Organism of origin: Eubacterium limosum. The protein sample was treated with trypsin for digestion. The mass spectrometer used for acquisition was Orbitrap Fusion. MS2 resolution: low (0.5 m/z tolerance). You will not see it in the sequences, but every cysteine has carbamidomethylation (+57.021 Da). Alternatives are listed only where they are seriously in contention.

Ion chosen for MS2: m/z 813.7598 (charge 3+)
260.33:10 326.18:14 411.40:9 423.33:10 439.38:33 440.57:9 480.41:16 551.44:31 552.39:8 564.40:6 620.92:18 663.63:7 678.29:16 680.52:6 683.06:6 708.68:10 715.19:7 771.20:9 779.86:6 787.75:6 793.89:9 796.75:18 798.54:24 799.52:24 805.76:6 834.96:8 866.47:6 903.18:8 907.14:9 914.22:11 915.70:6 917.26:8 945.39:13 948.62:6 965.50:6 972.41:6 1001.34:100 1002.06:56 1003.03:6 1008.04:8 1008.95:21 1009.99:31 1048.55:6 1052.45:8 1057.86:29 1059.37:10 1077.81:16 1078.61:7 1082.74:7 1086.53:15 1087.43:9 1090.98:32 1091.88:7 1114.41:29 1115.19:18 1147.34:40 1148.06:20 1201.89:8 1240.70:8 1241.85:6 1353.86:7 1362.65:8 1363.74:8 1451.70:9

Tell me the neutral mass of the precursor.
2438.258 Da, calculated as (m/z − 1.00728) × 3.

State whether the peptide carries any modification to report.
No, nothing to report.

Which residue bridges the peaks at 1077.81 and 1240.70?
The observed gap, 162.89, agrees with the residue mass of tyrosine (Y), 163.06.

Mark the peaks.
y2 at 260.33; y3 at 423.33; y4 at 480.41; y5 at 551.44; y6 at 680.52; y9 at 1086.53; y11 at 1362.65; y14++ at 866.47; y15++ at 917.26; y17++ at 1001.34; y18++ at 1057.86; y19++ at 1114.41; b4 at 439.38; b7 at 708.68; b10 at 1077.81; b11 at 1240.70; b11++ at 620.92; b12 at 1353.86; b16++ at 945.39; b18++ at 1008.95; b19++ at 1090.98; b20++ at 1147.34; a4 at 411.40; b4 13C at 440.57; y5 13C at 552.39; y9 13C at 1087.43; b11 13C at 1241.85; y11 13C at 1363.74

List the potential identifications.
VLIIPATQQIYLDCMEAGYLK, 99%

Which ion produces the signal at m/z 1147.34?
It is b20++ at m/z 1147.34: the first 20 residues (VLIIPATQQIYLDCMEAGYL), charge 2+.

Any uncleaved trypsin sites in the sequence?
No missed sites.

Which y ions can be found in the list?
y2, y3, y4, y5, y6, y9, y11, y14, y15, y17, y18 and y19.

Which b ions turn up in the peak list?
b4, b7, b10, b11, b12, b16, b18, b19 and b20.